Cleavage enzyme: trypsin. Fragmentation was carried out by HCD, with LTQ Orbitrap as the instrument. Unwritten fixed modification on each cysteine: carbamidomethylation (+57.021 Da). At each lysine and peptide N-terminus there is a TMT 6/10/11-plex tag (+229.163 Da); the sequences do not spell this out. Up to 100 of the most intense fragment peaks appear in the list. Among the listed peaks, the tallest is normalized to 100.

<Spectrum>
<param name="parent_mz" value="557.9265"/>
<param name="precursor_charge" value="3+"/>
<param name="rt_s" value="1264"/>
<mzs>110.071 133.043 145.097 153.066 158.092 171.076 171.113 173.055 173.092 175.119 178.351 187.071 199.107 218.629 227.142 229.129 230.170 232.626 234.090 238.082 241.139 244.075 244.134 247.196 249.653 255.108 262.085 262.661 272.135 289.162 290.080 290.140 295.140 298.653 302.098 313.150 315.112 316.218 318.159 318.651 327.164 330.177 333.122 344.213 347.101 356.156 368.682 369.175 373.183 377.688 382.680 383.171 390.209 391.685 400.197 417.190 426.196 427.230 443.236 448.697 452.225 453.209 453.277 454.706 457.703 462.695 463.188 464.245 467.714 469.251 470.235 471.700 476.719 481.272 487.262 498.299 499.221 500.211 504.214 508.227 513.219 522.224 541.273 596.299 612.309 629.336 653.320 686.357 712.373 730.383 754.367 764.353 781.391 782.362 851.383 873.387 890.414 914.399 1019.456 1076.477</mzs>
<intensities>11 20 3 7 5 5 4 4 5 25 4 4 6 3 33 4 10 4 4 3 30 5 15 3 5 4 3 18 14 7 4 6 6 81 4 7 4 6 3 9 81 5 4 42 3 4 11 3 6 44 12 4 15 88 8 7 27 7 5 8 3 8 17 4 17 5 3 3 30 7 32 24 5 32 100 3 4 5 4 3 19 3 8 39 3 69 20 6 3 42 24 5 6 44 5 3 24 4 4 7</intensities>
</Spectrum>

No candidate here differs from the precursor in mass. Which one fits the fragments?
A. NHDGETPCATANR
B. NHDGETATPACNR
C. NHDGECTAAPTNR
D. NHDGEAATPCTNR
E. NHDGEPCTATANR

C, NHDGECTAAPTNR. A count of matched b and y ions gives 14 for A, 14 for B, 21 for C, 15 for D and 14 for E.

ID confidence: high
Explained peaks: 487.262 [y4] | 391.685 [b5^2] | 327.164 [b4^2] | 298.653 [b3^2] | 629.336 [y6] | 782.362 [b5] | 730.383 [y7] | 344.213 [b1] | 596.299 [b3] | 470.235 [y4-NH3] | 481.272 [b2] | 241.139 [b2^2] | 175.119 [y1] | 890.414 [y8] | 471.700 [b6^2] | 754.367 [a5] | 653.320 [b4] | 133.043 [immonium C(cam)] | 513.219 [b7-H2O^2] | 453.277 [a2] | 244.134 [y4^2] | 390.209 [y3] | 272.135 [y2-NH3] | 382.680 [b5-H2O^2] | 110.071 [immonium H] | 230.170 [whole tag] | 318.651 [b4-NH3^2] | 541.273 [y5-NH3] | 469.251 [y4-H2O] | 313.150 [PTN internal] | 1076.477 [y10] | 289.162 [y2] | 290.140 [b3-NH3^2] | 295.140 [PTN-H2O internal] | 373.183 [y3-NH3] | 199.107 [PT internal] | 316.218 [a1] | 158.092 [y1-NH3] | 462.695 [b6-H2O^2] | 764.353 [b5-H2O] | 173.092 [TA internal] | 244.075 [CT-H2O internal] | 232.626 [b2-NH3^2] | 333.122 [CTA internal] | 383.171 [b5-NH3^2] | 290.080 [EC internal] | 315.112 [CTA-H2O internal] | 173.055 [DG internal] | 187.071 [GE internal] | 171.113 [PT-CO internal] | 302.098 [DGE internal] | 234.090 [CT-CO internal] | 1019.456 [y9] | 318.159 [b4-H2O^2] | 463.188 [b6-NH3^2] | 873.387 [y8-NH3] | 347.101 [GEC internal] | 464.245 [b2-NH3] | 712.373 [y7-H2O] | 145.097 [TA-CO internal] | 612.309 [y6-NH3] | 262.085 [CT internal] | 522.224 [b7^2]